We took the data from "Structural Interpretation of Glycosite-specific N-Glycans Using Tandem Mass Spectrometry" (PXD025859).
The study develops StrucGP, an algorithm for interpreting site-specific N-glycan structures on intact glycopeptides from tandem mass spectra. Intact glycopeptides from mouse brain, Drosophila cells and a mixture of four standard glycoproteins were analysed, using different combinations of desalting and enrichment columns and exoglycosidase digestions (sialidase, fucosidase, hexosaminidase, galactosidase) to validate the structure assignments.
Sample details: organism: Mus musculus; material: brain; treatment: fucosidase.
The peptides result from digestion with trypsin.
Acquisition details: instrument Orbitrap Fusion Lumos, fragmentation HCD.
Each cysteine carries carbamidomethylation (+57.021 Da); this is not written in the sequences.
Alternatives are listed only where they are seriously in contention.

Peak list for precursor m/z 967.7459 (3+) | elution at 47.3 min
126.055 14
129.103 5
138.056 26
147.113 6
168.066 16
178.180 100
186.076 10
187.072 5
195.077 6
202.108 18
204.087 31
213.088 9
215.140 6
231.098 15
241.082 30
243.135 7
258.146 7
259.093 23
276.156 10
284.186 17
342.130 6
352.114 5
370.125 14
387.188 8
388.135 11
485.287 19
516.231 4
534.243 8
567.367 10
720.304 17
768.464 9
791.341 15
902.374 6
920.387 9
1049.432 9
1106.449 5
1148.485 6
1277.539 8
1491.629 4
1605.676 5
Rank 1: EEELEETGNQHNDVEVEEAGEEEEK (prob. 99%)
Modifications: none; Molecular formula: C116H177N31O56; Calculated mass: 2900.1955 Da; Share of listed intensity explained: 41%; From protein: Pinin (Pnn, O35691); Protein positions: 315-339; Species: Mus musculus; Neutral mass: 2900.216 Da; Order not shown by the fragments: L4-H11, D13-V14, G20-E21
Annotated peaks: 147.113: y1 +K, 276.156: y2 +E, 534.243: y4 +EE, 720.304: y6 +GE, 791.341: y7 +A, 920.387: y8 +E, 1049.432: y9 +E, 1148.485: y10 +V, 1277.539: y11 +E, 1491.629: y13 +DV, 1605.676: y14 +N, 259.093: b2 +EE, 388.135: b3 +E, 129.103: y1-H2O, 258.146: y2-H2O, 387.188: y3-H2O, 516.231: y4-H2O, 902.374: y8-H2O, 241.082: b2-H2O, 370.125: b3-H2O, 231.098: a2